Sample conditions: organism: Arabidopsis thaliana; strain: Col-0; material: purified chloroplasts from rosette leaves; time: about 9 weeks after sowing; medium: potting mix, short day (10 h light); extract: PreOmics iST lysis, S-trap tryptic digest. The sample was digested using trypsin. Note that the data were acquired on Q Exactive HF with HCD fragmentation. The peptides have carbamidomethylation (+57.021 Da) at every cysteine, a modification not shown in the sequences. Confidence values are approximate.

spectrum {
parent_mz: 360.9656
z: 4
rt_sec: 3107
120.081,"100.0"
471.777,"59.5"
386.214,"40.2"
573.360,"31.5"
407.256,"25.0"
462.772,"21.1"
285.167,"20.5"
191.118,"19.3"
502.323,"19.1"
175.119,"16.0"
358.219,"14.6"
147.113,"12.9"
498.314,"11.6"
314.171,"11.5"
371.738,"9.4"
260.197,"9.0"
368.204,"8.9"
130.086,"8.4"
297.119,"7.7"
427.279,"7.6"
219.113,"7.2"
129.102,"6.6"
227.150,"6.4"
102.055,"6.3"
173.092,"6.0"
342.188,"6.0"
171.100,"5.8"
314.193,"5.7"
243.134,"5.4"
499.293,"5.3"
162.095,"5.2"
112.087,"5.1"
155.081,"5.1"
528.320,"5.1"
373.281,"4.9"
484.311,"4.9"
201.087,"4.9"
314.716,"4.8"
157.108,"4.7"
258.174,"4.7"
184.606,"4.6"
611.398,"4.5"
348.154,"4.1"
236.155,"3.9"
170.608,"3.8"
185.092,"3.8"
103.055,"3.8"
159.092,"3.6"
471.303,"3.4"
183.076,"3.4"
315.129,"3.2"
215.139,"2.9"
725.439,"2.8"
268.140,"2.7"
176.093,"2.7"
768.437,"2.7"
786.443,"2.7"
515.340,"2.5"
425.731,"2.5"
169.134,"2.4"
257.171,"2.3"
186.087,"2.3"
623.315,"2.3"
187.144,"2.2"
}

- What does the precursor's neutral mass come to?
  Take the m/z, subtract 1.00728, multiply what remains by 4, and you get 1439.833 Da.

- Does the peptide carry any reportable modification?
  Modifications to report: none.

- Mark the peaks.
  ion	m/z
y1	175.119
y4	515.340
y4²⁺	258.174
y5²⁺	314.716
y6²⁺	371.738
y7²⁺	407.256
y8²⁺	471.777
y9²⁺	528.320
b2	285.167
b3	386.214
b4	499.293
y1-H2O	157.108
y2-NH3	314.193
y3-NH3	427.279
y4-NH3	498.314
y5-NH3	611.398
y6-NH3	725.439
y8-H2O²⁺	462.772
b2-NH3	268.140
b3-H2O	368.204
b3-H2O²⁺	184.606
a2	257.171
a3	358.219
a4	471.303
internal EA-CO	173.092
internal EA-H2O	183.076
internal AN	186.087
internal TI-CO	187.144
internal EA	201.087
internal TI	215.139
internal IE	243.134
internal EAN-H2O	297.119
internal IEA	314.171
internal EAN	315.129
imm(E)	102.055
imm(R-NH3)	112.087

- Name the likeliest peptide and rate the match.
  RQTIEANLALRR
Certainty: confident, 99%

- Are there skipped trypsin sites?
  2 in total, after R1 and R11.

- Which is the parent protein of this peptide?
  ATP synthase epsilon chain, chloroplastic (atpE, P09468, Arabidopsis thaliana), residues 110 to 121.

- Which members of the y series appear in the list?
  y1, y4, y5, y6, y7, y8 and y9.